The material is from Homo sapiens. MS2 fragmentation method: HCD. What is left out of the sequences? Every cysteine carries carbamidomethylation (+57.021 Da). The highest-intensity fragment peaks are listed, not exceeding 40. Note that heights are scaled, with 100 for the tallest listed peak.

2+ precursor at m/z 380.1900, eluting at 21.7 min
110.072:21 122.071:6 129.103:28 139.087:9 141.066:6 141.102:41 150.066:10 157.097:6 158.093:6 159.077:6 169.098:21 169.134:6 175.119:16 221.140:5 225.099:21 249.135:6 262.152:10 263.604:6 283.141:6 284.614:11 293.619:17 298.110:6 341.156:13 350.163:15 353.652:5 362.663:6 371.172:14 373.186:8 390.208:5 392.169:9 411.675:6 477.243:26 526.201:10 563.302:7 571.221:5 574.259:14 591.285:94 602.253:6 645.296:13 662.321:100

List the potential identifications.
PANSQSR - confident, 99%

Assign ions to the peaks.
175.119 -> y1+ +R; 262.152 -> y2+ +S; 390.208 -> y3+ +Q; 477.243 -> y4+ +S; 591.285 -> y5+ +N; 662.321 -> y6+ +A; 169.098 -> b2+ +PA; 283.141 -> b3+ +N; 158.093 -> y1-NH3+; 373.186 -> y3-NH3+; 574.259 -> y5-NH3+; 645.296 -> y6-NH3+; 141.102 -> a2+

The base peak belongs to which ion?
m/z 662.321 is assigned as y6+, that is, the last 6 residues (ANSQSR), charge 1+.

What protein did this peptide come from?
COP9 signalosome complex subunit 1 (GPS1, Q13098), residues 480 to 486.

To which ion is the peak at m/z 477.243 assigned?
The signal at m/z 477.243 is annotated y4+: the last 4 residues (SQSR), charge 1+.